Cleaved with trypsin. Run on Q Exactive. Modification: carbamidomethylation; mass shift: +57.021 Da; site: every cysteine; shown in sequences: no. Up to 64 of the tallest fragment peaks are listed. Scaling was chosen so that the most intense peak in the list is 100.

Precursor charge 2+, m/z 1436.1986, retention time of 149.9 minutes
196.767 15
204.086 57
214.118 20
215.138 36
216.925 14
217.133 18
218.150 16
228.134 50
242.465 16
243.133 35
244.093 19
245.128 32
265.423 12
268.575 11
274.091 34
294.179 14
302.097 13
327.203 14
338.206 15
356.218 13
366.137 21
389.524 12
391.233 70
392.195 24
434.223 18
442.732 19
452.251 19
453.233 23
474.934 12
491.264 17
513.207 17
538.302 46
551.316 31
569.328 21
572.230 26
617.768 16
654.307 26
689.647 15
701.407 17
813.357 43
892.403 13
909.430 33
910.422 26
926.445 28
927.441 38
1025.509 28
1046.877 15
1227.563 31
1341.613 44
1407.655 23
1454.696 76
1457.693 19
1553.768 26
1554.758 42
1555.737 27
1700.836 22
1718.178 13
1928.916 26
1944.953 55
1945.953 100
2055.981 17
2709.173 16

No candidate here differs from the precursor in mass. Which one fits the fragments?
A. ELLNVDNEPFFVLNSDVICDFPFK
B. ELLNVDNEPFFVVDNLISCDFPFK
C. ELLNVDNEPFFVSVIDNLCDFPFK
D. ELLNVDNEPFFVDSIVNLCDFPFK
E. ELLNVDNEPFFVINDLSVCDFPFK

ELLNVDNEPFFVLNSDVICDFPFK, choice A. A count of matched b and y ions gives 17 for A, 12 for B, 14 for C, 14 for D and 14 for E.

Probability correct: 0.99
Ions assigned: b17 (1945.95), y12 (1454.70), y3 (391.23), y16 (1944.95), int LN (228.13), y4 (538.30), y11 (1341.61), y6 (813.36), y13 iso1 (1554.76), b8 (927.44), a2 (215.14), b2 (243.13), b8-H2O (909.43), int PF (245.13), y10 (1227.56), b5-H2O (551.32), y8 (1025.51), y7 (926.45), y13 (1553.77), b17-NH3 (1928.92), b8-NH3 (910.42), int PFF (392.20), b4-NH3 (453.23), y14 (1700.84), b5 (569.33), int NV (214.12), int NE (244.09), b4-H2O (452.25), int PF-CO (217.13), int PFFV (491.26), y17-H2O (2055.98), b3-H2O (338.21), int LNV (327.20), y2 (294.18), b3 (356.22)